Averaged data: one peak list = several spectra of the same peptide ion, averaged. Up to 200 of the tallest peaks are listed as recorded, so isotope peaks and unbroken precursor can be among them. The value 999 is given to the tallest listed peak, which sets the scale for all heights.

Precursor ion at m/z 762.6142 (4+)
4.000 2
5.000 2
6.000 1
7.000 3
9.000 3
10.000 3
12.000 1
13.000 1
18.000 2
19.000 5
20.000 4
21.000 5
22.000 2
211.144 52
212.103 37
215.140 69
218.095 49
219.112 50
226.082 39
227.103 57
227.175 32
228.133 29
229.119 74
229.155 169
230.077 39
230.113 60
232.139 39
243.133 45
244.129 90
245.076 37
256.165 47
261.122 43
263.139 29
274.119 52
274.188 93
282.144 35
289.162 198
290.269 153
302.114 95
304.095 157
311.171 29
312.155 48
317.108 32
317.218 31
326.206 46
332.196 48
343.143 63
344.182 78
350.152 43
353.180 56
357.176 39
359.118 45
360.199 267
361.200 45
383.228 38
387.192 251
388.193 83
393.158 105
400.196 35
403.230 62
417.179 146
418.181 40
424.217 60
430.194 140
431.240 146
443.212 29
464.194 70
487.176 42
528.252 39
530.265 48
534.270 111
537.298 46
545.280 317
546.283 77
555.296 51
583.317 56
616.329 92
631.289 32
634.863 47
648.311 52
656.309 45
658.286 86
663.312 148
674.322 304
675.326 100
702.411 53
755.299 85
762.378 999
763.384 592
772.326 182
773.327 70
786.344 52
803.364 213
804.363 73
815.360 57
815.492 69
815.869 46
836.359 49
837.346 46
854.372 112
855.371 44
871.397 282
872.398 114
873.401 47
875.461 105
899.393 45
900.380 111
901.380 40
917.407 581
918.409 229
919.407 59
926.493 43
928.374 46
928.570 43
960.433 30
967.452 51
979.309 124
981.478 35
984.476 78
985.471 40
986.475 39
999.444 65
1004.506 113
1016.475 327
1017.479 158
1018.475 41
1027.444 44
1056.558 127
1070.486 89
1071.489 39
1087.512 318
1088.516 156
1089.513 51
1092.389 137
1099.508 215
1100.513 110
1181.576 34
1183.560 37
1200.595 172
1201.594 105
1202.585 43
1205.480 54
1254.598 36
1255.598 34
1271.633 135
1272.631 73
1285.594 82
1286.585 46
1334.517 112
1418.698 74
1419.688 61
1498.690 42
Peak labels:
ion	m/z
y2	232.139
y3	289.162
y4	360.199
y5	431.240
y6	545.280
y7	674.322
y8	803.364
y9	917.407
y10	1016.475
y11	1087.512
y12	1200.595
y13	1271.633
y14	1418.698
b4	430.194
b6	658.286
b7	772.326
b8	871.397
b9	984.476
b10	1099.508
b11	1285.594
b13	1498.690
y6-NH3	528.252
y7-H2O	656.309
y8-NH3	786.344
y9-H2O	899.393
y9-NH3	900.380
y10-NH3	999.444
y11-NH3	1070.486
y12-NH3	1183.560
y13-NH3	1254.598
b7-NH3	755.299
b8-NH3	854.372
b9-NH3	967.452
FA internal	219.112
ID internal	229.119
ND internal	230.077
ALA internal	256.165
DW-CO internal	274.119
DW internal	302.114
SND internal	317.108
FAL internal	332.196
PMN internal	343.143
MFA internal	350.152
NMF internal	393.158
WVN internal	400.196
FALA internal	403.230
NMFA internal	464.194
NEEN internal	487.176
PMNVI internal	555.296
y4 M+1	361.200
y6 M+1	546.283
y7 M+1	675.326
b7 M+1	773.327
y8 M+1	804.363
b8-NH3 M+1	855.371
b8 M+1	872.398
b8 M+2	873.401
y9-NH3 M+1	901.380
y9 M+1	918.409
y9 M+2	919.407
b9 M+1	985.471
b9 M+2	986.475
y10 M+1	1017.479
y10 M+2	1018.475
y11-NH3 M+1	1071.489
y11 M+1	1088.516
y11 M+2	1089.513
b10 M+1	1100.513
y12 M+1	1201.594
y12 M+2	1202.585
y13-NH3 M+1	1255.598
y13 M+1	1272.631
b11 M+1	1286.585
y14 M+1	1419.688
First choice: LSNDPMNVIDWVNMFALAVNEENAAGGR
Confidence: almost certain
Chemical formula: C131H203N37O43S2
Matched intensity: 57%
Protein: L-serine dehydratase 1 (sdaA, P16095)
Taxon: Escherichia coli

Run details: The material is from Escherichia coli. Fragmentation | HCD.